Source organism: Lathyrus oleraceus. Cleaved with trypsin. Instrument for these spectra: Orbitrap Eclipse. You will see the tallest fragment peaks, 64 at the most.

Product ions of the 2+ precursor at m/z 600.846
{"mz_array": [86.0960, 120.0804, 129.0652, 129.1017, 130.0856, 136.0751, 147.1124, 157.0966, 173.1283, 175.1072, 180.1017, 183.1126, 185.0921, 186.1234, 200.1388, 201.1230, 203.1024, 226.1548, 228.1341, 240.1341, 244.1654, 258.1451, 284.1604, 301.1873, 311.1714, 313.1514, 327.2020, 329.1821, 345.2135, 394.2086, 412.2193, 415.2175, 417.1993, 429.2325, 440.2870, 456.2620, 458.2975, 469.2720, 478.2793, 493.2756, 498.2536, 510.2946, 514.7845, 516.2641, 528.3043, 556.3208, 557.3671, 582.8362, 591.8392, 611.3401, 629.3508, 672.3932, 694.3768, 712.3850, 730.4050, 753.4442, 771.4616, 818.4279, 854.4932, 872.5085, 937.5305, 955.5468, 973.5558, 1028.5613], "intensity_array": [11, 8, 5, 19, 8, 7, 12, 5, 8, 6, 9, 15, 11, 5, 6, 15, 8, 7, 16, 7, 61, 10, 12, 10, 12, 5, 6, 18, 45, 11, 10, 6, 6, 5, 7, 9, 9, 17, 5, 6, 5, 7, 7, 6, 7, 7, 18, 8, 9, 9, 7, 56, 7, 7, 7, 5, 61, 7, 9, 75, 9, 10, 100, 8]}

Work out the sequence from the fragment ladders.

Given a precursor m/z of 600.846 and a charge of 2+, the neutral mass equals 1199.677 Da.

The y ions, taken from the C-terminus, build up from water plus a proton (19.018):
y1 147.1124: +128.0946 = K
y2 244.1654: +97.0530 = P
y3 345.2135: +101.0481 = T
y4 458.2975: +113.0840 = L/I
y5 557.3671: +99.0696 = V
y6 672.3932: +115.0261 = D
y7 771.4616: +99.0684 = V
y8 872.5085: +101.0469 = T
y9 973.5558: +101.0473 = T
Delta (MH+ - last y): 227.13 = a gap that may be A + R, or L/I + N, or Q + V (this step gives no order)

b series (read from the N-terminus; start 1.007, a proton):
b? 129.0652: +128.0579 = a gap that may be Q, or A + G (this step gives no order)
b? 228.1341: +99.0689 = V
b? 329.1821: +101.0480 = T

Putting the steps together: <gap 128.0579>VTTVDVLTPK. This is not a full sequence. Each L may be isoleucine.

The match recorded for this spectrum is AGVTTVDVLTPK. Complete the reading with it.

128.0579 = AG (calculated 128.059)
Calculated mass 1199.676 Da; observed 1199.677 Da.

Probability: 0.99
Peak identities: imm(L/I) 86.10, b2 129.07, y1-H2O 129.10, y1-NH3 130.09, y1 147.11, int GV 157.10, int VT-CO 173.13, int TT-CO 175.11, int VT-H2O 183.11, int TT-H2O 185.09, a3 200.14, int VT 201.12, int TT 203.10, y2-H2O 226.15, b3 228.13, int GVT-H2O 240.13, y2 244.17, int GVT 258.15, a4 301.19, b4-H2O 311.17, y3-H2O 327.20, b4 329.18, y3 345.21, b5-H2O 412.22, int TVDV 415.22, int TTVD 417.20, int DVLT 429.23, y4-H2O 440.29, y4 458.30, y9-H2O²⁺ 478.28, y10-NH3²⁺ 528.30, y11-H2O²⁺ 556.32, y5 557.37, parent-H2O²⁺ 591.84, y6 672.39, y7-H2O 753.44, y7 771.46, y8-H2O 854.49, y8 872.51, y9-H2O 955.55, y9 973.56